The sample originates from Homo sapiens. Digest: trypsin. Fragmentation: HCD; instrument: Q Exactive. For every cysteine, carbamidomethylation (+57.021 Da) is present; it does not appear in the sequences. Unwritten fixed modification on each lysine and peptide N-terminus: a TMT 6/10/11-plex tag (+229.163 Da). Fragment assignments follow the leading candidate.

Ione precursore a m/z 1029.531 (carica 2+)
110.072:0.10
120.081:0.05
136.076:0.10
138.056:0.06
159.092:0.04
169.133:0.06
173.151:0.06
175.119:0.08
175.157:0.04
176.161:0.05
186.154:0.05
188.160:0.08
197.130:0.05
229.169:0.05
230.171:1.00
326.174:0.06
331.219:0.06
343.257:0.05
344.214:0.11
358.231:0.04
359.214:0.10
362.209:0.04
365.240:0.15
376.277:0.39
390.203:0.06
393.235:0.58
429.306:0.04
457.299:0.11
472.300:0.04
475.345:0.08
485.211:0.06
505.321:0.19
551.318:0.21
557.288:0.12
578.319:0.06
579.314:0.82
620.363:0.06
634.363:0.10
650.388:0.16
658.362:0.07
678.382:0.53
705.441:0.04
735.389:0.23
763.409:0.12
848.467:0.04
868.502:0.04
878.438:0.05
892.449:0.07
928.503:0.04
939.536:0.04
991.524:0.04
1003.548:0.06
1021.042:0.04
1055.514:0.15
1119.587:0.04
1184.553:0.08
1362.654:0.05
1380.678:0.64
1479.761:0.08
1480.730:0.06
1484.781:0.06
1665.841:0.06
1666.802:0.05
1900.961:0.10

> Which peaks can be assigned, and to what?
136.08: imm. Y, 159.09: imm. W, 169.13: int(VP-CO), 197.13: int(VP), 230.17: cleaved tag, 326.17: int(PVE), 365.24: a1+, 376.28: y1+, 393.24: b1+, 505.32: y2+, 551.32: a2+, 579.31: b2+, 634.36: y3+, 650.39: a3+, 678.38: b3+, 763.41: y4+, 892.45: y5+, 1003.55: b6+, 1055.51: y6+, 1184.55: y7+, 1380.68: y9+

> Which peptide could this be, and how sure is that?
YWVPVEYEEEEK (99%)

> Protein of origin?
Protein flightless-1 homolog (FLII, Q13045), residues 940 to 951.

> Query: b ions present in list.
b1, b2, b3 and b6.